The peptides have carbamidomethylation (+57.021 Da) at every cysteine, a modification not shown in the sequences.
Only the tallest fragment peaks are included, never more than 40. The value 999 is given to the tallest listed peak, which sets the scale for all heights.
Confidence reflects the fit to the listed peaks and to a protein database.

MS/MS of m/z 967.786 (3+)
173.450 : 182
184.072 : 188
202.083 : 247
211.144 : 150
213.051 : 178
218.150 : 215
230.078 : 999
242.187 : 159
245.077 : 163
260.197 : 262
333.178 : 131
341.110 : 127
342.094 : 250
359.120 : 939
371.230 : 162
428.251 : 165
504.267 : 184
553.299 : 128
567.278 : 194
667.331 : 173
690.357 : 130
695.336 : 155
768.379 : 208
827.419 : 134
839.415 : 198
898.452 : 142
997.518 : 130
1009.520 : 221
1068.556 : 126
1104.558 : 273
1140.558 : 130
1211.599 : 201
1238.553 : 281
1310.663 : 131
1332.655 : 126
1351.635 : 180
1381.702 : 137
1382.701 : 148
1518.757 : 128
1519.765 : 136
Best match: NDEYGDPLINDHHAVAMGLATYDELK, probability 99%
Chemical formula: C126H189N33O44S
Calculated mass: 2900.3287 Da
Bonds covered: 14 of 25
Taxon: Fusobacterium nucleatum
Measured neutral mass: 2900.336 Da
Explained peaks:
173.450 : 182 [none]
184.072 : 188 [none]
202.083 : 247 [a2]
211.144 : 150 [int(PL)]
213.051 : 178 [b2-NH3]
218.150 : 215 [none]
230.078 : 999 [b2]
242.187 : 159 [y2-H2O]
245.077 : 163 [int(DE)]
260.197 : 262 [y2]
333.178 : 131 [none]
341.110 : 127 [b3-H2O]
342.094 : 250 [b3-NH3]
359.120 : 939 [b3]
371.230 : 162 [y3-H2O]
428.251 : 165 [none]
504.267 : 184 [y4]
553.299 : 128 [int(PLIND)]
567.278 : 194 [none]
667.331 : 173 [y5]
690.357 : 130 [int(PLINDH)]
695.336 : 155 [none]
768.379 : 208 [y6]
827.419 : 134 [none]
839.415 : 198 [y7]
898.452 : 142 [none]
997.518 : 130 [none]
1009.520 : 221 [y9]
1068.556 : 126 [none]
1104.558 : 273 [y20++]
1140.558 : 130 [y10]
1211.599 : 201 [y11]
1238.553 : 281 [none]
1310.663 : 131 [y12]
1332.655 : 126 [none]
1351.635 : 180 [none]
1381.702 : 137 [y13]
1382.701 : 148 [y13 isotope]
1518.757 : 128 [y14]
1519.765 : 136 [y14 isotope]

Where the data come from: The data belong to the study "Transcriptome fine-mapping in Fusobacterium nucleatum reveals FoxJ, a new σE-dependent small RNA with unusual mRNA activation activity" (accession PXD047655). Derived from Fusobacterium nucleatum subsp. nucleatum ATCC 23726. Digestion: trypsin. The instrument in this experiment was Orbitrap Fusion; ions were fragmented by HCD.